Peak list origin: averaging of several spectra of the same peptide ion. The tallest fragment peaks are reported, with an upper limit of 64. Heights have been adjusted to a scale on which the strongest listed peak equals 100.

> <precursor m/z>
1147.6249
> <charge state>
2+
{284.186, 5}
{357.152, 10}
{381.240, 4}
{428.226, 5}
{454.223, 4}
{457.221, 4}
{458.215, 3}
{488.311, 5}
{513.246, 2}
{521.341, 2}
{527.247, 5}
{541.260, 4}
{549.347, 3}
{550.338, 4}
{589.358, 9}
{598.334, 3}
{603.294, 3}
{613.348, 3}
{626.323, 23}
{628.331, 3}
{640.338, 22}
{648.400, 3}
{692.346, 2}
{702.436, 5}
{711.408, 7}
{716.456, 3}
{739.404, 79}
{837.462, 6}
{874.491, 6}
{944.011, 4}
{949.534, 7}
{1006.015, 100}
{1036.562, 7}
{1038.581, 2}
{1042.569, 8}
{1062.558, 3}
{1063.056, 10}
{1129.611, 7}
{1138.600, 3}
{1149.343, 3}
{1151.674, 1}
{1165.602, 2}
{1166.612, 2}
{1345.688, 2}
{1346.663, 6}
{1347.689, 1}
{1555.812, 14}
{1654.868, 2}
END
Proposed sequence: GLIPC[Carbamidomethyl]VVPLSESPAGDLTSLLR
Posterior probability: 0.99
Monoisotopic mass: 2293.2352 Da | Cleavages seen: 14 of 21
Peaks accounted for:
| m/z | ion |
|---|---|
| 488.311 | y4+ |
| 589.358 | y5+ |
| 702.436 | y6+ |
| 874.491 | y8+ |
| 1042.569 | y10+ |
| 1129.611 | y11+ |
| 1345.688 | y13+ |
| 1555.812 | y15+ |
| 1654.868 | y16+ |
| 1006.015 | y19++ |
| 1062.558 | y20++ |
| 284.186 | b3+ |
| 381.240 | b4+ |
| 541.260 | b5+ |
| 640.338 | b6+ |
| 739.404 | b7+ |
| 949.534 | b9+ |
| 1036.562 | b10+ |
| 1165.602 | b11+ |
| 711.408 | a7+ |
| 1138.600 | p-H2O++ |
| 357.152 | PC[Carbamidomethyl]V internal |
| 454.223 | PAGDL internal |
| 1166.612 | b11+ iso1 |

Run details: The sample originates from Zea mays. The technique used to fragment the peptides was CID.